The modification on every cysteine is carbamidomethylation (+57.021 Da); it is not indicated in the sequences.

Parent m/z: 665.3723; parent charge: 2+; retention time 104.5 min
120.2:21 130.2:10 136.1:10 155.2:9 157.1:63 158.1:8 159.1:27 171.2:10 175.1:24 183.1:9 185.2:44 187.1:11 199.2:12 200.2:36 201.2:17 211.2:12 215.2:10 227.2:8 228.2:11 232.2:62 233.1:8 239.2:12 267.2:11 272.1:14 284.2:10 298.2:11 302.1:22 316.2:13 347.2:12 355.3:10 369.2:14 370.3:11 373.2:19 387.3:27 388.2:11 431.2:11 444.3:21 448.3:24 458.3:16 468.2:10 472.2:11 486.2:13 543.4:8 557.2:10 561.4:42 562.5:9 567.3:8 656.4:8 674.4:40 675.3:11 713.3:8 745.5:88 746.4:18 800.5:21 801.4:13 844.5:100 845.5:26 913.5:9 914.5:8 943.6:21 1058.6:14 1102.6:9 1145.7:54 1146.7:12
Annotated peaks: 157.1 is a2+ or y1-H2O+ | 175.1 is y1+ | 185.2 is b2+ | 215.2 is y2-NH3+ | 232.2 is y2+ | 272.1 is b3+ | 347.2 is y3+ | 369.2 is b4-H2O+ | 387.3 is b4+ | 431.2 is y4-NH3+ | 448.3 is y4+ | 458.3 is a5+ | 468.2 is b5-H2O+ | 486.2 is b5+ | 543.4 is y5-H2O+ | 561.4 is y5+ | 562.5 is y5+ isotope | 567.3 is b6-H2O+ | 674.4 is y6+ | 675.3 is y6+ isotope | 745.5 is y7+ | 746.4 is y7+ isotope | 844.5 is y8+ | 845.5 is y8+ isotope | 943.6 is y9+ | 1058.6 is y10+ | 1145.7 is y11+ | 1146.7 is y11+ isotope
Peptide call: ALSDVVALITDGR
ID confidence: confident, 99%
Next best: -
Monoisotopic mass: 1328.7300 Da | Mass error: +0.1 ppm | Backbone bonds with an ion: 11 of 12 | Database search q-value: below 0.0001 | Protein: Oxidoreductase (MSMEG_6747, A0R717) | Location: 259-271 | Taxon: Mycolicibacterium smegmatis | Neutral mass: 1328.730 Da | Residues whose order the peaks leave open: A1-L2

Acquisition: Sampled organism(s): Mycolicibacterium smegmatis. The sample: material: whole cells; medium: Middlebrook 7H9; time: mid-exponential phase (OD600 0.8); genotype: nagA deletion mutant. Enzyme used for proteolysis: trypsin. Data acquired on Orbitrap Fusion. Fragment m/z values are accurate only to about 0.5.